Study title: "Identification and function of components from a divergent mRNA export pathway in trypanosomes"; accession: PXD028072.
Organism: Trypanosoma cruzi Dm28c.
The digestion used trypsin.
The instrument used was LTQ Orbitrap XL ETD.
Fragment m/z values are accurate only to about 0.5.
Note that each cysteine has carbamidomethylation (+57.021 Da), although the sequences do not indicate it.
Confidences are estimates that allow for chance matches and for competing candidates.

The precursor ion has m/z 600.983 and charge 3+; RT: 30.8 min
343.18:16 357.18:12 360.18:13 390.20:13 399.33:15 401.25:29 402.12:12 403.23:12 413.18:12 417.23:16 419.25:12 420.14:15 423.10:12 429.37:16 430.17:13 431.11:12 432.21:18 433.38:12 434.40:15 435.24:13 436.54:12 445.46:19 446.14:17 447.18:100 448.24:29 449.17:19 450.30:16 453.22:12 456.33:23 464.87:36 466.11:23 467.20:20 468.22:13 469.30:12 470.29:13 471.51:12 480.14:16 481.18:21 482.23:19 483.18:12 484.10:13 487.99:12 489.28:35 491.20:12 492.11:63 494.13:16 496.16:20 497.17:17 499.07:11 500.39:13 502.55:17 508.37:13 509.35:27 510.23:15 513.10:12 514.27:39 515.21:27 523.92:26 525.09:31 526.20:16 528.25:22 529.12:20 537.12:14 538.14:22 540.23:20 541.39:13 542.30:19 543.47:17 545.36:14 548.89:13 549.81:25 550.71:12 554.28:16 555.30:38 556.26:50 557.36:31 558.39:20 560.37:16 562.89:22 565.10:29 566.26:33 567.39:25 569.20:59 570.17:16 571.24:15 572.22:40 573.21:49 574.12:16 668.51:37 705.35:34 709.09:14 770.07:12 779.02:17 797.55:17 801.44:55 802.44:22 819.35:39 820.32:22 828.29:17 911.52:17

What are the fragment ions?
* 432.21 = y4
* 456.33 = b8++
* 470.29 = b4
* 489.28 = y5
* 492.11 = b9++
* 548.89 = b10++
* 668.51 = b6
* 705.35 = y7
* 797.55 = b7
* 819.35 = y8
* 820.32 = y8 13C
* 911.52 = b8

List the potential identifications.
#1 KVIEVVENANTDGPSTK: confident

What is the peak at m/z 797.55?
The signal at m/z 797.55 corresponds to b7, namely the first 7 residues (KVIEVVE), charge 1+.

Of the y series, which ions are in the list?
y4, y5, y7 and y8.

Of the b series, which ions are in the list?
b4, b6, b7, b8, b9 and b10.